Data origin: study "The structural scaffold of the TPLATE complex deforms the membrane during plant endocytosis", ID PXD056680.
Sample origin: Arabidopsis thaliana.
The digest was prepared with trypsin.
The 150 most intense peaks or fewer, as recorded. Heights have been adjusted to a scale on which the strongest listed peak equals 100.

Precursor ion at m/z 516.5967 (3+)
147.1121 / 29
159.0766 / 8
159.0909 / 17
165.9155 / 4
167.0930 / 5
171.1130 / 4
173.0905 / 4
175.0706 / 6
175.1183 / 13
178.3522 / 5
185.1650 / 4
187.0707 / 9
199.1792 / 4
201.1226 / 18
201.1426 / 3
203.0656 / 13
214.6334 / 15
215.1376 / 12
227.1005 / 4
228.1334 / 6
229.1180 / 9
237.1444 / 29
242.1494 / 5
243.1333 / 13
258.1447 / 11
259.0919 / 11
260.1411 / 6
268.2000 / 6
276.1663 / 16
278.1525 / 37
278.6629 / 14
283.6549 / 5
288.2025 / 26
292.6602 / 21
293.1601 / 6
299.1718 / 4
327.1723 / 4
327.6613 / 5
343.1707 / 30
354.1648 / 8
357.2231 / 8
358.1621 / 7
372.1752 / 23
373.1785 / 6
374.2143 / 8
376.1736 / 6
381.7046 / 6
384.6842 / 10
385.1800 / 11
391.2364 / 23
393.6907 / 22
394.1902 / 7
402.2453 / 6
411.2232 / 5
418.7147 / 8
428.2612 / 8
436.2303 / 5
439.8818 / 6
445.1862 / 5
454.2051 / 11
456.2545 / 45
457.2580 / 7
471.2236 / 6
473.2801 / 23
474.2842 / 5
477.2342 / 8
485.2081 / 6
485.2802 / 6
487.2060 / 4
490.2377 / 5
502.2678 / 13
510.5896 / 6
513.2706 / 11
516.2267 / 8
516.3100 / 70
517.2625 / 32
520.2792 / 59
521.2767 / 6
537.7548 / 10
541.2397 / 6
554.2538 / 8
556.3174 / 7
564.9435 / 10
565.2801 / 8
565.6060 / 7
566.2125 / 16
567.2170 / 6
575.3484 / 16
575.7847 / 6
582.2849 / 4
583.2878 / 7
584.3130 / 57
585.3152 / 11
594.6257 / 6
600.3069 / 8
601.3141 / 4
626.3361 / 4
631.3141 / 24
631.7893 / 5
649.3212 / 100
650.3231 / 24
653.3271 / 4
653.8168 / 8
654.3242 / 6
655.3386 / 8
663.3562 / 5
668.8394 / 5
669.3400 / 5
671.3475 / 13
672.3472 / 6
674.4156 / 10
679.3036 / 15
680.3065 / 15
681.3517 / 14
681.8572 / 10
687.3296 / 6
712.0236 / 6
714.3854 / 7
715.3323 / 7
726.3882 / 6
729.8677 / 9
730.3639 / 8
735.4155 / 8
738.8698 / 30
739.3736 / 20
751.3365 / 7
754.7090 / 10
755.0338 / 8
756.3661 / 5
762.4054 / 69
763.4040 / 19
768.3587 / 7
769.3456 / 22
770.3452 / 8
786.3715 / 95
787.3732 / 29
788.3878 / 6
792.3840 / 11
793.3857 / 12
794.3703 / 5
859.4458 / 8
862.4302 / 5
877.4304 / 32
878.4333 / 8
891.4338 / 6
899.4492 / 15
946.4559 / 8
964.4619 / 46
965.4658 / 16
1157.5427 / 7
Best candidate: ADRIQSDLEELMK
Confidence in the match: 99%
Close rivals: nothing close
Elemental formula: C64H110N18O24S
Calculated monoisotopic mass: 1546.7661 Da
Mass error: +1.4 ppm
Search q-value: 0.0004
Precursor neutral mass: 1546.768 Da
Identified fragments:
649.3212	y5
786.3715	b7
762.4054	y6
520.2792	y4
584.3130	b5
964.4619	y8
456.2545	b4
278.1525	y2
877.4304	y7
343.1707	b3
738.8698	y12++
787.3732	b7 isotope
147.1121	y1
650.3231	y5 isotope
631.3141	y5-H2O
391.2364	y3
372.1752	internal LEE
769.3456	b7-NH3
393.6907	b7++
292.6602	b5++
739.3736	y12++ isotope
763.4040	y6 isotope
201.1226	internal DL-CO
965.4658	y8 isotope
899.4492	b8
681.3517	y11++
502.2678	y4-H2O
203.0656	internal SD
671.3475	b6
243.1333	internal LE
215.1376	internal LE-CO
259.0919	internal EE
585.3152	b5 isotope
385.1800	b7-NH3++
537.7548	y9-H2O++
384.6842	b7-H2O++
681.8572	y11++ isotope
229.1180	internal DL
729.8677	y12-H2O++
187.0707	b2
428.2612	a4
730.3639	y12-H2O++ isotope
770.3452	b7-NH3 isotope
159.0766	a2
878.4333	y7 isotope
354.1648	internal LEE-H2O
946.4559	y8-H2O
768.3587	b7-H2O
394.1902	b7++ isotope
556.3174	a5
358.1621	internal DLE
1157.5427	b10
457.2580	b4 isotope
260.1411	y2-H2O
510.5896	p-H2O+++
293.1601	b5++ isotope
381.7046	y6++
373.1785	internal LEE isotope
175.0706	internal SD-CO
672.3472	b6 isotope
485.2802	internal RIQS
242.1494	internal IQ
283.6549	b5-H2O++
327.6613	b6-NH3++
327.1723	b6-H2O++